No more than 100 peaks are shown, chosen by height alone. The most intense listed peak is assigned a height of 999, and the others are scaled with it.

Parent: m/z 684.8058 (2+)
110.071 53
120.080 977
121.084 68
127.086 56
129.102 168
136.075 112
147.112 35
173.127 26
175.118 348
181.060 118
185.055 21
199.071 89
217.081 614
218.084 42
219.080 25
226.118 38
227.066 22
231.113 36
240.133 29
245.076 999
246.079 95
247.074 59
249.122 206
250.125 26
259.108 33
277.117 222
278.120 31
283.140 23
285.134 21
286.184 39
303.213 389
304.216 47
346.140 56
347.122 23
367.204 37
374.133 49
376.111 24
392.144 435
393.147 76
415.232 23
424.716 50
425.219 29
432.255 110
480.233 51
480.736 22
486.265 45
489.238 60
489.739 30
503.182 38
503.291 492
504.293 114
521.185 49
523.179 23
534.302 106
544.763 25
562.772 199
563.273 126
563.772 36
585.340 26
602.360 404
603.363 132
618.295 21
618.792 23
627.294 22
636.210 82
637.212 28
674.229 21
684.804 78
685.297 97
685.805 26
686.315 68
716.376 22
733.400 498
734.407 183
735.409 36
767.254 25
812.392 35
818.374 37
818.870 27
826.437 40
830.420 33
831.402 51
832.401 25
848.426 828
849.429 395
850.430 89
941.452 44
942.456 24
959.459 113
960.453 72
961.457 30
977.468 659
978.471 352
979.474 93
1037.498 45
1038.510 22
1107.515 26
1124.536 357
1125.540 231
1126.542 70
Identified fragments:
y_1+ +R 175.118
y_2+ +K 303.213
y_3+ +E 432.255
y_4+ +A 503.291
y_5+ +V 602.360
y_6+ +M 733.400
y_6++ 367.204
y_7+ +D 848.426
y_7++ 424.716
y_8+ +E 977.468
y_8++ 489.238
y_9+ +F 1124.536
y_9++ 562.772
y_10++ +E 627.294
b_2+ +DE 245.076
b_3+ +F 392.144
b_4+ +E 521.185
b_5+ +D 636.210
b_6+ +M 767.254
y_2-NH3+ 286.184
y_3-NH3+ 415.232
y_4-NH3+ 486.265
y_6-NH3+ 716.376
y_7-H2O+ 830.420
y_7-NH3+ 831.402
y_8-H2O+ 959.459
y_8-H2O++ 480.233
y_9-NH3+ 1107.515
b_2-H2O+ 227.066
b_3-H2O+ 374.133
a_2+ 217.081
prec++ 684.804
internal DM-CO 219.080
internal MV 231.113
internal DM 247.074
internal EF-CO 249.122
internal EF-H2O 259.108
internal EF 277.117
internal DMV 346.140
Imm-F 120.080
Imm-F isotope 121.084
a_2+ isotope 218.084
b_2+ isotope 246.079
internal EF-CO isotope 250.125
internal EF isotope 278.120
y_2+ isotope 304.216
b_3+ isotope 393.147
y_7++ isotope 425.219
y_8-H2O++ isotope 480.736
y_8++ isotope 489.739
y_4+ isotope 504.293
y_9++ isotope 563.273
y_9++ 2nd isotope 563.772
y_5+ isotope 603.363
b_5+ isotope 637.212
y_6+ isotope 734.407
y_6+ 2nd isotope 735.409
y_7-NH3+ isotope 832.401
y_7+ isotope 849.429
y_7+ 2nd isotope 850.430
y_8+ isotope 978.471
y_8+ 2nd isotope 979.474
y_9+ isotope 1125.540
y_9+ 2nd isotope 1126.542
Rank 1: DEFEDMVAEKR (99%)
Modifications: none
Molecular formula: C57H89N15O22S
Calculated mass: 1367.6027 Da
Precursor mass error: -4.1 ppm
Explained intensity: 87%
Backbone bonds with an ion: 10 of 10
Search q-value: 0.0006
Source protein: Large ribosomal subunit protein uL16 (RPL10, P27635)
Taxon: Homo sapiens
Observed mass: 1367.597 Da
Order not fixed by the main ion series: none

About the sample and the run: The sample was prepared from Homo sapiens. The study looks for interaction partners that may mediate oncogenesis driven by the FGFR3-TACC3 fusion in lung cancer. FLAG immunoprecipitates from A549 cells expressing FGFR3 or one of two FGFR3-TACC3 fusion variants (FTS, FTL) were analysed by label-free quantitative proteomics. Experimental condition: strain: A549; material: cell lysate immunoprecipitate; genotype: FGFR3 overexpression; extract: anti-FLAG immunoprecipitation. The digesting enzyme was trypsin. Instrument: Orbitrap Exploris 480 (fragmentation by HCD).